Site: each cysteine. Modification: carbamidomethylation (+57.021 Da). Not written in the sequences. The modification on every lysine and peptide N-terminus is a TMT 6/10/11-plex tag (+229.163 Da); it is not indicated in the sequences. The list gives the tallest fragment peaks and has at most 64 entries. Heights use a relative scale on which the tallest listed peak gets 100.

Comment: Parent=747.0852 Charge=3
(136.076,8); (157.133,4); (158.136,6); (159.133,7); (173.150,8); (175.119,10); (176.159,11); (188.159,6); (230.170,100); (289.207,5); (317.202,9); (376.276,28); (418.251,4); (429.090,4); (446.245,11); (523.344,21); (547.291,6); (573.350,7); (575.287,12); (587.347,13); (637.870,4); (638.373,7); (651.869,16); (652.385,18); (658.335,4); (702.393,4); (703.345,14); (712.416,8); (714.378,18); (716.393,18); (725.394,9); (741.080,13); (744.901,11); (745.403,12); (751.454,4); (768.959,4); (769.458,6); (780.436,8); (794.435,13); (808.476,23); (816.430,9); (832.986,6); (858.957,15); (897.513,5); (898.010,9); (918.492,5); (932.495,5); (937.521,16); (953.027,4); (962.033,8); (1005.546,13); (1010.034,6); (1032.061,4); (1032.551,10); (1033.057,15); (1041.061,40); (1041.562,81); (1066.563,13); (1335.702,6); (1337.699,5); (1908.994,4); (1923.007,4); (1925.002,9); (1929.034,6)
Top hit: SEEQLKEEGVEFK
Confidence: high
Molecular formula: C91[13C]12H166N19[15N]3O32
Calculated mass: 2238.2352 Da
Error: -0.6 ppm
Intensity explained: 58%
Backbone bonds with an ion: 12 of 12
From protein: Dihydrolipoyl dehydrogenase, mitochondrial (Dld, Q6P6R2)
Location: 405-417
Taxon: Rattus norvegicus
Neutral mass: 2238.234 Da
Labelled peaks: 230.170 is tag ion; 289.207 is a1; 317.202 is b1; 376.276 is y1; 418.251 is a2; 446.245 is b2; 523.344 is y2; 547.291 is a3; 575.287 is b3; 587.347 is b6^2; 651.869 is b7^2; 652.385 is y3; 703.345 is b4; 712.416 is y8^2; 716.393 is b8^2; 741.080 is precursor-18^3; 744.901 is b9^2; 745.403 is b9^2+i; 751.454 is y4; 768.959 is y9^2; 769.458 is y9^2+i; 794.435 is b10^2; 808.476 is y5; 816.430 is b5; 832.986 is y10^2; 858.957 is b11^2; 897.513 is y11^2; 898.010 is y11^2+i; 932.495 is b12^2; 937.521 is y6; 953.027 is y12-18^2; 962.033 is y12^2; 1066.563 is y7

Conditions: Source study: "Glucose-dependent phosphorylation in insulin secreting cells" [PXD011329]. Biological source: Rattus norvegicus. For digestion, trypsin was used. Instrument used: LTQ Orbitrap Elite.